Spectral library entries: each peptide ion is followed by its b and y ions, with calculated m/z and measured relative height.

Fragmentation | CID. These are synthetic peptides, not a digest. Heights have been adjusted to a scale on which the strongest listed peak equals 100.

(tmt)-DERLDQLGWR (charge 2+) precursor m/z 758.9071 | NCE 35
345.197 10 b1
418.220 1 y3
429.730 6 b5^2+
474.240 4 b2
522.291 9 y8^2+
531.304 3 y4
550.301 1 b7^2+
578.812 6 b8^2+
586.812 100 y9^2+
630.341 4 b3
659.362 39 y5
671.851 5 b9^2+
743.425 9 b4
774.389 3 y6
858.452 31 b5
887.473 4 y7
986.510 2 b6
1043.574 2 y8
1156.616 2 b8
1172.617 6 y9
1342.695 2 b9

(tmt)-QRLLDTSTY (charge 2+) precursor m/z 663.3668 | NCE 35
283.129 3 y2
358.229 2 b1
370.753 4 b4^2+
428.266 100 b5^2+
478.790 6 b6^2+
514.330 3 b2
522.306 11 b7^2+
572.830 16 b8^2+
627.414 2 b3
699.320 1 y6
740.498 4 b4
855.525 7 b5
956.573 2 b6
968.505 2 y8
1043.605 3 b7
1144.652 1 b8

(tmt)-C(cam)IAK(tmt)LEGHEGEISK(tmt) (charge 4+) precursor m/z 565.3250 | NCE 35
232.158 1 y2^2+
288.700 1 y3^2+
376.276 25 y1
381.732 1 y5^2+
390.201 3 b1
446.253 4 y6^2+
456.600 42 b8^3+
463.308 88 y2
466.294 9 b4^2+
499.615 100 b9^3+
503.285 4 b2
514.782 7 y7^2+
518.622 75 b10^3+
522.836 10 b5^2+
543.293 41 y8^2+
574.322 4 b3
576.392 37 y3
586.005 2 y12^3+
587.357 62 b6^2+
599.331 50 b12^3+
607.814 1 y9^2+
615.868 49 b7^2+
623.700 7 y13^3+
628.341 15 b13^3+
684.397 68 b8^2+
705.434 14 y4
748.918 8 b9^2+
762.456 38 y5
777.429 4 b10^2+
841.950 16 b11^2+
842.985 4 y11^2+
891.498 8 y6
898.492 1 b12^2+

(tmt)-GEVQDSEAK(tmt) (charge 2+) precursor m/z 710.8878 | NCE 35
287.192 4 b1
376.276 19 y1
389.711 2 y5^2+
416.234 28 b2
447.313 35 y2
515.303 15 b3
576.355 5 y3
643.361 16 b4
663.387 99 y4
758.388 100 b5
778.414 19 y5
845.420 6 b6
906.473 12 y6
974.463 25 b7
1005.541 18 y7
1045.500 12 b8
1134.584 3 y8